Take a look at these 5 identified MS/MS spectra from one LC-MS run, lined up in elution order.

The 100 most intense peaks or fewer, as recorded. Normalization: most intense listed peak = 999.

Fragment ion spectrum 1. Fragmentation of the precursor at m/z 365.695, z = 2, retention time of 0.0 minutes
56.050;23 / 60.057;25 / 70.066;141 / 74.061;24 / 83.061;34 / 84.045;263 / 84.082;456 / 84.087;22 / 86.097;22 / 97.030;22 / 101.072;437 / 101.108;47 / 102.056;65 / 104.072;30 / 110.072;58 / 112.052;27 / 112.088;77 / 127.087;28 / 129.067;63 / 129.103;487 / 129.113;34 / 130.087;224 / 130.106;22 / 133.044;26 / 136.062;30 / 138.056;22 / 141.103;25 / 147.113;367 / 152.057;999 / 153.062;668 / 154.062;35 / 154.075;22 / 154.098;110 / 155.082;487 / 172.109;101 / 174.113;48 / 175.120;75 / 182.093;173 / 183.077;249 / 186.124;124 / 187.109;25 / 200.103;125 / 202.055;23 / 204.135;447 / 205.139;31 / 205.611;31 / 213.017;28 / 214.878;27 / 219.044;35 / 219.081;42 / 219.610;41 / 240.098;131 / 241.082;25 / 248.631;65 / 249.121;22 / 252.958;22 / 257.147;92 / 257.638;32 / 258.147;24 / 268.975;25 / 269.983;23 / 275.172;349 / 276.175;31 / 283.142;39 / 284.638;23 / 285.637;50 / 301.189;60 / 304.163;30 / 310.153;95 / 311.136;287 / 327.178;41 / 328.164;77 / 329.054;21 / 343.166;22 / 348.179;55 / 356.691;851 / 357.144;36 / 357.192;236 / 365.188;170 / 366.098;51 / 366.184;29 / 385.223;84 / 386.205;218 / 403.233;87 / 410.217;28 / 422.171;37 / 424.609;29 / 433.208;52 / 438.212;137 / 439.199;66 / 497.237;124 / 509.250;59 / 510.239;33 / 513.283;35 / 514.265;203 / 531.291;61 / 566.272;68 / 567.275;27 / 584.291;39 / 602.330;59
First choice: QAQQAGK
P(correct): 99%
Matched peaks:
| m/z | ion |
|---|---|
| 147.113 | y1 |
| 204.135 | y2 |
| 275.172 | y3 |
| 403.233 | y4 |
| 531.291 | y5 |
| 602.330 | y6 |
| 200.103 | b2 |
| 328.164 | b3 |
| 129.103 | y1-18 |
| 130.087 | y1-17 |
| 186.124 | y2-18 |
| 187.109 | y2-17 |
| 385.223 | y4-18 |
| 386.205 | y4-17 |
| 514.265 | y5-17 |
| 257.638 | y5-17^2 |
| 182.093 | b2-18 |
| 183.077 | b2-17 |
| 310.153 | b3-18 |
| 311.136 | b3-17 |
| 438.212 | b4-18 |
| 439.199 | b4-17 |
| 509.250 | b5-18 |
| 566.272 | b6-18 |
| 101.072 | a1 |
| 172.109 | a2 |
| 356.691 | prec-18^2 |
| 129.067 | int AG |
| 84.045 | imm Q-17 |
| 84.082 | imm K-17 |
| 101.108 | imm K |
| 130.106 | y1-18+i |
| 205.139 | y2+i |
| 276.175 | y3+i |
| 357.192 | prec-18^2+i |
| 567.275 | b6-18+i |

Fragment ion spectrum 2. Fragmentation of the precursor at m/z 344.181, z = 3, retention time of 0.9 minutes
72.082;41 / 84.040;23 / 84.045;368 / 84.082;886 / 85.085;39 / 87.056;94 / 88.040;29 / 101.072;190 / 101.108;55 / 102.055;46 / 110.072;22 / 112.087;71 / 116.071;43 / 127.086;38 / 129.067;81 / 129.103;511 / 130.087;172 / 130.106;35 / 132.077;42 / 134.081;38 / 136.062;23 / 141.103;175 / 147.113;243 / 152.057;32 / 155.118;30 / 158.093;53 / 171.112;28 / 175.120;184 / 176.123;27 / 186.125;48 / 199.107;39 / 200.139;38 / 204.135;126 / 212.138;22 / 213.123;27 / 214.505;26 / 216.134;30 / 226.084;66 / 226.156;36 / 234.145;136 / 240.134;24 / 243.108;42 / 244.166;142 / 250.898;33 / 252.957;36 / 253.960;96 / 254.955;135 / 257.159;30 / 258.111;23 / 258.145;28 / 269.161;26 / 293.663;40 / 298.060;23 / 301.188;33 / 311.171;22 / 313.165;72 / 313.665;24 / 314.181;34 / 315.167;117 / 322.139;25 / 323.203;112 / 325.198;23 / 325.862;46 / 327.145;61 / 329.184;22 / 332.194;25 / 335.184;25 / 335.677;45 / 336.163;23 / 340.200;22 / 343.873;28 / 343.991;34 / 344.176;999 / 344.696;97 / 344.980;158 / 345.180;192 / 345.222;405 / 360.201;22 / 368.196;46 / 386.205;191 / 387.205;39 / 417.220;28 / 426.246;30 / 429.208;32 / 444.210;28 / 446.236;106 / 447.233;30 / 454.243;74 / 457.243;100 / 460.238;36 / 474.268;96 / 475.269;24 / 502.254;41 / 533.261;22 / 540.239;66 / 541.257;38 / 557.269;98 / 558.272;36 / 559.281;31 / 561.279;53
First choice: KAEGAQNQGK
P(correct): 99%
Matched peaks:
| m/z | ion |
|---|---|
| 147.113 | y1 |
| 204.135 | y2 |
| 332.194 | y3 |
| 446.236 | y4 |
| 200.139 | b2 |
| 329.184 | b3 |
| 386.205 | b4 |
| 457.243 | b5 |
| 129.103 | y1-18 |
| 130.087 | y1-17 |
| 186.125 | y2-18 |
| 314.181 | y3-18 |
| 315.167 | y3-17 |
| 429.208 | y4-17 |
| 557.269 | y5-17 |
| 311.171 | b3-18 |
| 368.196 | b4-18 |
| 101.108 | a1 |
| 301.188 | a3 |
| 258.111 | int AEG |
| 84.045 | imm E-18 |
| 84.082 | imm K-17 |
| 87.056 | imm N |
| 101.072 | imm Q |
| 102.055 | imm E |
| 85.085 | imm K-17+i |
| 130.106 | y1-18+i |
| 387.205 | b4+i |
| 558.272 | y5-17+i |

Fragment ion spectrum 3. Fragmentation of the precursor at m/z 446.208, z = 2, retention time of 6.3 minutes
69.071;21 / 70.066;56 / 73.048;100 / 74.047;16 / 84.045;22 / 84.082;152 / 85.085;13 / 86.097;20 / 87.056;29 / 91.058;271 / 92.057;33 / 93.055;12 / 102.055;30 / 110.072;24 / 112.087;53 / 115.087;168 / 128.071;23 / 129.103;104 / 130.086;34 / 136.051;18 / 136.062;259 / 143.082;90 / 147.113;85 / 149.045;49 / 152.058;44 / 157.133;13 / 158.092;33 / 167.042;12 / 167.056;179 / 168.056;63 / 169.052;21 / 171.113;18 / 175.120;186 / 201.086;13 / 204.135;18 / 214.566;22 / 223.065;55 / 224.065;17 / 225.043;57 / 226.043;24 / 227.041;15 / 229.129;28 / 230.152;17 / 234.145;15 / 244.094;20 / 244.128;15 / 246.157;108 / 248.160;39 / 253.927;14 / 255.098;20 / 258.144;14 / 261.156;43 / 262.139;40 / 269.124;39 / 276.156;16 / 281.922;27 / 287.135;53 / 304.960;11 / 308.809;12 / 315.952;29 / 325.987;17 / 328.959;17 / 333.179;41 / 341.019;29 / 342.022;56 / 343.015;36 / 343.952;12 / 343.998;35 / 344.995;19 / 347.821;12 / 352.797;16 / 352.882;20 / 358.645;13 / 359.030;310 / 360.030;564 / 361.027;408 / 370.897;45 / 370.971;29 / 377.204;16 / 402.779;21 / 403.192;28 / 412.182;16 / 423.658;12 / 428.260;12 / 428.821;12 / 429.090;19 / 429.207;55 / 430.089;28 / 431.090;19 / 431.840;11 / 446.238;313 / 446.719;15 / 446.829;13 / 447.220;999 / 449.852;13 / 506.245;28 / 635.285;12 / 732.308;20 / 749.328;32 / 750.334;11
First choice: AANEEETK
P(correct): 90%
Matched peaks:
| m/z | ion |
|---|---|
| 147.113 | y1 |
| 248.160 | y2 |
| 377.204 | y3 |
| 506.245 | y4 |
| 635.285 | y5 |
| 749.328 | y6 |
| 143.082 | b2 |
| 129.103 | y1-18 |
| 130.086 | y1-17 |
| 230.152 | y2-18 |
| 732.308 | y6-17 |
| 115.087 | a2 |
| 229.129 | a3 |
| 84.045 | imm E-18 |
| 84.082 | imm K-17 |
| 87.056 | imm N |
| 102.055 | imm E |
| 85.085 | imm K-17+i |
| 750.334 | y6+i |

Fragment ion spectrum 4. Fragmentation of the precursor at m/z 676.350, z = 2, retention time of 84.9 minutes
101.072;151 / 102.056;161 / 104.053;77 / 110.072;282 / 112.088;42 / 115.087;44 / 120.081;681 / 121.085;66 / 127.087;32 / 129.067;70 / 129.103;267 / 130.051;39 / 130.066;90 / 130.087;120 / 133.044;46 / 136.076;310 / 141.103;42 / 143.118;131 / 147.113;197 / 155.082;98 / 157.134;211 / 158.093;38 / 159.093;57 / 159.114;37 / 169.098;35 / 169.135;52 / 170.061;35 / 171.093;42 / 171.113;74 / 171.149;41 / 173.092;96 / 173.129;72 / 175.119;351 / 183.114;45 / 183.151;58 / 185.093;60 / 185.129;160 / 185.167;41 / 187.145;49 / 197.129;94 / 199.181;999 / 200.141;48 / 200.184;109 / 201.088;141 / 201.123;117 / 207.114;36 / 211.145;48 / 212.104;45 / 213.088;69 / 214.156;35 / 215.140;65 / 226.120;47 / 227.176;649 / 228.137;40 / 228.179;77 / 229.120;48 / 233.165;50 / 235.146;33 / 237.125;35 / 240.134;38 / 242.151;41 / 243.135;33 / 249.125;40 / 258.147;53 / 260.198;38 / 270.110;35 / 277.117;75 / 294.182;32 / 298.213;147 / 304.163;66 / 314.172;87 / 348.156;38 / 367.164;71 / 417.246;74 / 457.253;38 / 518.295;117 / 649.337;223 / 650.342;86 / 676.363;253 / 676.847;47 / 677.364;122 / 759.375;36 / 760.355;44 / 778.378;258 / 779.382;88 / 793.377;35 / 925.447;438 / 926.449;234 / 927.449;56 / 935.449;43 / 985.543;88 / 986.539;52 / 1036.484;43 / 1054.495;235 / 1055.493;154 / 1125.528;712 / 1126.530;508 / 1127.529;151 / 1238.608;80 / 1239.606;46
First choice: ILAEFEMTLER
P(correct): 99%
Matched peaks:
| m/z | ion |
|---|---|
| 175.119 | y1 |
| 304.163 | y2 |
| 417.246 | y3 |
| 518.295 | y4 |
| 649.337 | y5 |
| 778.378 | y6 |
| 925.447 | y7 |
| 1054.495 | y8 |
| 1125.528 | y9 |
| 1238.608 | y10 |
| 227.176 | b2 |
| 298.213 | b3 |
| 935.449 | b8 |
| 158.093 | y1-17 |
| 1036.484 | y8-18 |
| 199.181 | a2 |
| 157.134 | int LA-28 |
| 173.092 | int AE-28 |
| 185.129 | int LA |
| 187.145 | int TL-28 |
| 197.129 | int TL-18 |
| 201.088 | int AE |
| 215.140 | int TL |
| 243.135 | int LE |
| 249.125 | int EF-28 |
| 277.117 | int EF |
| 314.172 | int LAE |
| 348.156 | int AEF |
| 102.056 | imm E |
| 104.053 | imm M |
| 112.088 | imm R-17 |
| 120.081 | imm F |
| 121.085 | imm F+i |
| 200.184 | a2+i |
| 228.179 | b2+i |
| 650.342 | y5+i |
| 779.382 | y6+i |
| 926.449 | y7+i |
| 927.449 | y7+2i |
| 1055.493 | y8+i |
| 1126.530 | y9+i |
| 1127.529 | y9+2i |
| 1239.606 | y10+i |

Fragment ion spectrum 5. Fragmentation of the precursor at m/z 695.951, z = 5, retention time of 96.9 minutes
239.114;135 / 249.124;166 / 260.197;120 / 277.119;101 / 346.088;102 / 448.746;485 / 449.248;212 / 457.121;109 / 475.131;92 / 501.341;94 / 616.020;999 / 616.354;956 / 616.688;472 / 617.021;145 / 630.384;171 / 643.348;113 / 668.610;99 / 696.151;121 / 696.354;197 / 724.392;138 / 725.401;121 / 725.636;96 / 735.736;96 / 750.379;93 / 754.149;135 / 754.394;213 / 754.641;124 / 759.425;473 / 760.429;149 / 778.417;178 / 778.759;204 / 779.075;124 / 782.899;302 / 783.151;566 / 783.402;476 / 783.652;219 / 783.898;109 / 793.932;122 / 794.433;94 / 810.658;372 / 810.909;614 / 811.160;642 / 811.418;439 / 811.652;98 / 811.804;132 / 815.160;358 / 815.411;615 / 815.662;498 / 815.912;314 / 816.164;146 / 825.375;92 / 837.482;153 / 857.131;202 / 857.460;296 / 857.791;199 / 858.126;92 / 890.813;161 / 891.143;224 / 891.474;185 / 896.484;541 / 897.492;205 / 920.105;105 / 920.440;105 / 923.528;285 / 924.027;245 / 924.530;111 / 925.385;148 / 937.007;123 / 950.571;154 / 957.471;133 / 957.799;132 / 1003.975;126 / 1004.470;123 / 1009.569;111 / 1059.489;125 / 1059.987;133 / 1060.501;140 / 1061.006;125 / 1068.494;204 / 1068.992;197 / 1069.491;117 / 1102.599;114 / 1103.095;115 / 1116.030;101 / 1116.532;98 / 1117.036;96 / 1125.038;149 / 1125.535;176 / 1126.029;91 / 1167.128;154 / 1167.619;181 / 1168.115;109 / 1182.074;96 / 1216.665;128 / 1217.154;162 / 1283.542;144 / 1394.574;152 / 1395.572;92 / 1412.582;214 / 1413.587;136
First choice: AFEDDDITHVEGSVDPIRDIEIIHEELQLK
P(correct): 99%
Matched peaks:
| m/z | ion |
|---|---|
| 260.197 | y2 |
| 501.341 | y4 |
| 630.384 | y5 |
| 759.425 | y6 |
| 896.484 | y7 |
| 448.746 | y7^2 |
| 1009.569 | y8 |
| 923.528 | y15^2 |
| 616.020 | y15^3 |
| 1102.599 | y19^2 |
| 1167.128 | y20^2 |
| 778.417 | y20^3 |
| 1216.665 | y21^2 |
| 857.131 | y22^3 |
| 890.813 | y23^3 |
| 346.088 | int DDD |
| 475.131 | int EDDD |
| 449.248 | y7^2+i |
| 616.354 | y15^3+i |
| 616.688 | y15^3+2i |
| 617.021 | y15^3+3i |
| 760.429 | y6+i |
| 857.460 | y22^3+i |
| 857.791 | y22^3+2i |
| 858.126 | y22^3+3i |
| 891.143 | y23^3+i |
| 891.474 | y23^3+2i |
| 897.492 | y7+i |
| 924.027 | y15^2+i |
| 924.530 | y15^2+2i |
| 1103.095 | y19^2+i |

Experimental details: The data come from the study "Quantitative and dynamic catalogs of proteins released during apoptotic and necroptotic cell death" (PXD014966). The material is from Homo sapiens. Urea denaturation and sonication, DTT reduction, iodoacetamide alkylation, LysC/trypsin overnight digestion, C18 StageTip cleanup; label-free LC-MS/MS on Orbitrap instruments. Conditions of this sample: time: 7 h; method: label-free. Proteolytic enzyme: trypsin. Fragmentation technique: HCD.